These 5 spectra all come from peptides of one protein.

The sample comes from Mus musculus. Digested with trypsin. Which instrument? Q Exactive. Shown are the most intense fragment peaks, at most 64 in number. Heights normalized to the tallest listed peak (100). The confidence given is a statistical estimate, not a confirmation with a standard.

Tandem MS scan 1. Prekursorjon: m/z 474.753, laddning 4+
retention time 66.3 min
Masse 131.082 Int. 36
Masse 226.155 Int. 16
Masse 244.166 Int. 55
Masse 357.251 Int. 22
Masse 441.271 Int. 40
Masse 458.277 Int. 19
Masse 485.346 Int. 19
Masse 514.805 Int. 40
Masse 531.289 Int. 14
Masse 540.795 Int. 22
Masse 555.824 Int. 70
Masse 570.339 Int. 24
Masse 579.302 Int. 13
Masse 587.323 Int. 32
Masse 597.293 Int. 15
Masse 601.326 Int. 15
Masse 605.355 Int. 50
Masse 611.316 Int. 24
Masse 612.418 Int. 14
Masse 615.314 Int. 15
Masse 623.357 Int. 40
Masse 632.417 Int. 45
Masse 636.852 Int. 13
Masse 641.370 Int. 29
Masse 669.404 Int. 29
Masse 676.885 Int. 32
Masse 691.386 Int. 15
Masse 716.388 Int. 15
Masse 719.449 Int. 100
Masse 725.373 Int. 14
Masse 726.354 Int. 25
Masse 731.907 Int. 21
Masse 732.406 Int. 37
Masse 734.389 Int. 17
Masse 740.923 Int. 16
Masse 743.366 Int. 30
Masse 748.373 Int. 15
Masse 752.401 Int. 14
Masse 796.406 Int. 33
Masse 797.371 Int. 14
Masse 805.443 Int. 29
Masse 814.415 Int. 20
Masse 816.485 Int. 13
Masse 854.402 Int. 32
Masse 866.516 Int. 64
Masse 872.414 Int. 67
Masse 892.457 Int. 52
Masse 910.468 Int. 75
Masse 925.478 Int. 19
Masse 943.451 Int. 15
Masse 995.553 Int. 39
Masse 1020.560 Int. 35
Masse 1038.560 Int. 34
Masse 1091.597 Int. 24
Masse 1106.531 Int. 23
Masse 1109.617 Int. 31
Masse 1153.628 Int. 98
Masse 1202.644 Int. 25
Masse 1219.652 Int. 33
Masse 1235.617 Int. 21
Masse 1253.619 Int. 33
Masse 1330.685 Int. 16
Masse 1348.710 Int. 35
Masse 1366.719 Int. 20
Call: SAGAEQAKGTEFSFKLPK, firm, 99%
Matched peaks: 244.166 -> y2, 357.251 -> y3, 485.346 -> y4, 632.417 -> y5, 719.449 -> y6, 866.516 -> y7, 995.553 -> y8, 1153.628 -> y10, 641.370 -> y11²⁺, 676.885 -> y12²⁺, 805.443 -> y14²⁺, 743.366 -> b8, 226.155 -> y2-H2O, 731.907 -> y13-H2O²⁺, 732.406 -> y13-NH3²⁺, 131.082 -> a2

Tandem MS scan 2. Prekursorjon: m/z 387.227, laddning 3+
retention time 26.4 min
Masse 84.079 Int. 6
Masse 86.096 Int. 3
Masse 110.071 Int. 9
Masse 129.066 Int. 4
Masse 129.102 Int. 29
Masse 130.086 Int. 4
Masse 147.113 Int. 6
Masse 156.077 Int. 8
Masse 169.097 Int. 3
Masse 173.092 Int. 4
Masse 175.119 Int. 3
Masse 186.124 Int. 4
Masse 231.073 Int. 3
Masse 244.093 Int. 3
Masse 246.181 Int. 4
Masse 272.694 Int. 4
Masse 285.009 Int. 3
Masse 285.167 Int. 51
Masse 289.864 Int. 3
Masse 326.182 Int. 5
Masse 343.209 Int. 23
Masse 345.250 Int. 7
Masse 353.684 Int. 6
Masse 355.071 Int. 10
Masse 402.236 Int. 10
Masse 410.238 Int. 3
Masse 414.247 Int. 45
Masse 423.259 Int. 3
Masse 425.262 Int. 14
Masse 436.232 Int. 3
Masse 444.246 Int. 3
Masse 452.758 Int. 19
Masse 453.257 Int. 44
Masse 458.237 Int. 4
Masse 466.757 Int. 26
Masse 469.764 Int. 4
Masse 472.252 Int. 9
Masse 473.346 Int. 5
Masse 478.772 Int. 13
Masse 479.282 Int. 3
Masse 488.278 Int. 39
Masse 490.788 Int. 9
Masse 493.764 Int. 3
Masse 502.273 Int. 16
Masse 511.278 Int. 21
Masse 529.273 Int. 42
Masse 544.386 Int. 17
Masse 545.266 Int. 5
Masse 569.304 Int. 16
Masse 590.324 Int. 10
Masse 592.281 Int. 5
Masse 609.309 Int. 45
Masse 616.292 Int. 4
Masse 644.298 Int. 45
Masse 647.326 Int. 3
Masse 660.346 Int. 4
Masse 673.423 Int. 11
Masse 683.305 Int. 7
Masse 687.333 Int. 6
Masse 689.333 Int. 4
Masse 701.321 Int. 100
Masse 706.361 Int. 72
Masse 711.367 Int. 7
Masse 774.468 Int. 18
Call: GKEATEAKVVK, firm, 99%
Matched peaks: 147.113 -> y1, 246.181 -> y2, 345.250 -> y3, 473.346 -> y4, 544.386 -> y5, 272.694 -> y5²⁺, 673.423 -> y6, 774.468 -> y7, 423.259 -> y8²⁺, 186.124 -> b2, 616.292 -> b6, 687.333 -> b7, 129.102 -> y1-H2O, 130.086 -> y1-NH3, 414.247 -> y8-H2O²⁺, 478.772 -> y9-H2O²⁺, 169.097 -> b2-NH3

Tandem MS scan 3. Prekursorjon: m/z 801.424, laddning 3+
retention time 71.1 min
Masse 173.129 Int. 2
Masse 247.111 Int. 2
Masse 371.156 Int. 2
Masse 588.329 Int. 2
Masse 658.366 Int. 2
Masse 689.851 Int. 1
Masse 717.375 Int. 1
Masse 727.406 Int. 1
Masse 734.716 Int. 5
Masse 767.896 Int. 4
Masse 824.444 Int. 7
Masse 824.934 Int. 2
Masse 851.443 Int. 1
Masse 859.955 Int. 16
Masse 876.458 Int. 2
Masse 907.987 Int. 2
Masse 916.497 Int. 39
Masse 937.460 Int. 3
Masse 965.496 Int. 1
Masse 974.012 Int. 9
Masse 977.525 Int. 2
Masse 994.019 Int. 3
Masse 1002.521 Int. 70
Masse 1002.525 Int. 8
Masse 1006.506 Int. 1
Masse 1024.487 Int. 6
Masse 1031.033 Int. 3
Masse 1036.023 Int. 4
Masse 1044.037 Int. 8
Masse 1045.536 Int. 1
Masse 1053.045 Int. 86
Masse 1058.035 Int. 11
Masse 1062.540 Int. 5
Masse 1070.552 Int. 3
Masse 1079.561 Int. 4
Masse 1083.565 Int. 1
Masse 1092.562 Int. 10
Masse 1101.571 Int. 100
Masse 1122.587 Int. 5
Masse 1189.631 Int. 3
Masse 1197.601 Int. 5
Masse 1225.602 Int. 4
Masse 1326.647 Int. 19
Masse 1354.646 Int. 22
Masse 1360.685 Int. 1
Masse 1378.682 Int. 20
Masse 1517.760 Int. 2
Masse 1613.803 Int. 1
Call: TVPTGDLALRPGTVSGYEMKGPR, firm, 99%
Matched peaks: 588.329 -> y5, 717.375 -> y6, 937.460 -> y8, 1024.487 -> y9, 1378.682 -> y13, 689.851 -> y13²⁺, 767.896 -> y14²⁺, 824.444 -> y15²⁺, 859.955 -> y16²⁺, 916.497 -> y17²⁺, 974.012 -> y18²⁺, 1002.521 -> y19²⁺, 1053.045 -> y20²⁺, 1101.571 -> y21²⁺, 734.716 -> y21³⁺, 1517.760 -> y14-NH3, 851.443 -> y16-NH3²⁺, 907.987 -> y17-NH3²⁺, 965.496 -> y18-NH3²⁺, 1044.037 -> y20-H2O²⁺, 1092.562 -> y21-H2O²⁺, 173.129 -> a2, 371.156 -> int PTGD

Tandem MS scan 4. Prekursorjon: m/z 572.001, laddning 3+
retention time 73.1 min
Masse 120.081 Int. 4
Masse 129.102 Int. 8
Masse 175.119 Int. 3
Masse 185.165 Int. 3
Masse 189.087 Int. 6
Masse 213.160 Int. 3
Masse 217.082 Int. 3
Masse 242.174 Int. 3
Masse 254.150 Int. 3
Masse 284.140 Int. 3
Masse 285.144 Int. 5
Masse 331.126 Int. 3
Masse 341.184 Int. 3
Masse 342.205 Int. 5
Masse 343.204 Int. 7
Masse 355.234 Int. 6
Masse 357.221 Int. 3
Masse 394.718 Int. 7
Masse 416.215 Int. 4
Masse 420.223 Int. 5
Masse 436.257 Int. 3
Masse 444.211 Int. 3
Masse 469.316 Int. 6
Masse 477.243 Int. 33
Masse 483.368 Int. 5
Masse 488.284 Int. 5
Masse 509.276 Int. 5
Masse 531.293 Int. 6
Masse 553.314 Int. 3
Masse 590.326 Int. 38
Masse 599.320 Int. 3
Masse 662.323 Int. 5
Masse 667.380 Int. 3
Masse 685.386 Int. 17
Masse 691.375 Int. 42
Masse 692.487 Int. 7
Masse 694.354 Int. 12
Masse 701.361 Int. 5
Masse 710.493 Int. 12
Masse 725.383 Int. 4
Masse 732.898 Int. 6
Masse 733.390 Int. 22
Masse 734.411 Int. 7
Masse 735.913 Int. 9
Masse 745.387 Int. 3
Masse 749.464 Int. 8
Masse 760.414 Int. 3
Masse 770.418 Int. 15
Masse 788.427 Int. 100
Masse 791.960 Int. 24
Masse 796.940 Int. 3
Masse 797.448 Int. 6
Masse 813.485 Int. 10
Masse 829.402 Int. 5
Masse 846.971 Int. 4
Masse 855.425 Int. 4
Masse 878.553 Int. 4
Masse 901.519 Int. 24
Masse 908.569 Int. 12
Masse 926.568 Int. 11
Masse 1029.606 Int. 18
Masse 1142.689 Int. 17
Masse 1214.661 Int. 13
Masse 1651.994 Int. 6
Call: SEGGIKLKLPTLGTGSR, firm, 99%
Matched peaks: 175.119 -> y1, 420.223 -> y4, 477.243 -> y5, 590.326 -> y6, 691.375 -> y7, 788.427 -> y8, 394.718 -> y8²⁺, 901.519 -> y9, 1029.606 -> y10, 1142.689 -> y11, 749.464 -> y15²⁺, 217.082 -> b2, 331.126 -> b4, 444.211 -> b5, 685.386 -> b7, 813.485 -> b8, 926.568 -> b9, 770.418 -> y8-H2O, 667.380 -> b7-H2O, 908.569 -> b9-H2O, 189.087 -> a2, 416.215 -> a5, 483.368 -> int IKLK

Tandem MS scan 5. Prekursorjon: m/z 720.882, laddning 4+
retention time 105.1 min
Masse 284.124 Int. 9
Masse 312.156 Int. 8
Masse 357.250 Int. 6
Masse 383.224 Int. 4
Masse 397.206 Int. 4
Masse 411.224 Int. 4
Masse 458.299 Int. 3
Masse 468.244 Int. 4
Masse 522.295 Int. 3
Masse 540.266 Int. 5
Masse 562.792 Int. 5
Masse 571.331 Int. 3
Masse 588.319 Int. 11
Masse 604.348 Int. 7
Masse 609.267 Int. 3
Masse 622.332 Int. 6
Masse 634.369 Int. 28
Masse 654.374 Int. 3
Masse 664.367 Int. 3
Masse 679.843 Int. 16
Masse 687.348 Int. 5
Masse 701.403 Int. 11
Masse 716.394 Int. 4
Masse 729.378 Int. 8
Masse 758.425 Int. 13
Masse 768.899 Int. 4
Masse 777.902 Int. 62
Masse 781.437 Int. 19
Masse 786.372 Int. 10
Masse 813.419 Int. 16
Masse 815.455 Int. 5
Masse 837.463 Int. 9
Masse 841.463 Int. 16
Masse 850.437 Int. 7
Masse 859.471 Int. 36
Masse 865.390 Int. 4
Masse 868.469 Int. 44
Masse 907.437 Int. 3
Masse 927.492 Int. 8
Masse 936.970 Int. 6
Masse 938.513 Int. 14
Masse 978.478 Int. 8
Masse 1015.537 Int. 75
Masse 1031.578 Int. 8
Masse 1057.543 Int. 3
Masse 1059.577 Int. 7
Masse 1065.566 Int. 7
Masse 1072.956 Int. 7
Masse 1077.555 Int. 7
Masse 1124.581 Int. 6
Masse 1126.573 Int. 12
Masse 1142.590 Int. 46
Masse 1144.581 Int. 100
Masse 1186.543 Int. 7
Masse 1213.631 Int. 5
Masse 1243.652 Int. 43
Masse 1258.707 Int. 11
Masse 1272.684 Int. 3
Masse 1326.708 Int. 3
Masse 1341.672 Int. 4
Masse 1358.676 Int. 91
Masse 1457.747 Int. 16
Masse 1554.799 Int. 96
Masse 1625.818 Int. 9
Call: KMVTGALGTPADLAPVDVEFSFPKFSR, firm, 99%
Matched peaks: 634.369 -> y5, 781.437 -> y6, 868.469 -> y7, 1015.537 -> y8, 1144.581 -> y9, 1243.652 -> y10, 622.332 -> y10²⁺, 1358.676 -> y11, 679.843 -> y11²⁺, 1457.747 -> y12, 729.378 -> y12²⁺, 1554.799 -> y13, 777.902 -> y13²⁺, 813.419 -> y14²⁺, 588.319 -> b6, 701.403 -> b7, 758.425 -> b8, 859.471 -> b9, 1142.590 -> b12, 1326.708 -> b14, 1126.573 -> y9-H2O, 768.899 -> y13-H2O²⁺, 841.463 -> b9-H2O, 938.513 -> b10-H2O, 1124.581 -> b12-H2O, 562.792 -> b12-H2O²⁺, 284.124 -> int PAD, 312.156 -> int PVD, 397.206 -> int PADL, 411.224 -> int PVDV, 468.244 -> int PADLA, 540.266 -> int PVDVE

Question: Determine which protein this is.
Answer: Periaxin (Prx, O55103).

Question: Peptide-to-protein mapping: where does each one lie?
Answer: TVPTGDLALRPGTVSGYEMKGPR (99-121), KMVTGALGTPADLAPVDVEFSFPKFSR (139-165), GKEATEAKVVK (369-379), SAGAEQAKGTEFSFKLPK (738-755), SEGGIKLKLPTLGTGSR (1175-1191).

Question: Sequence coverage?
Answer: Residue count: 96 covered of 1391 total (7%).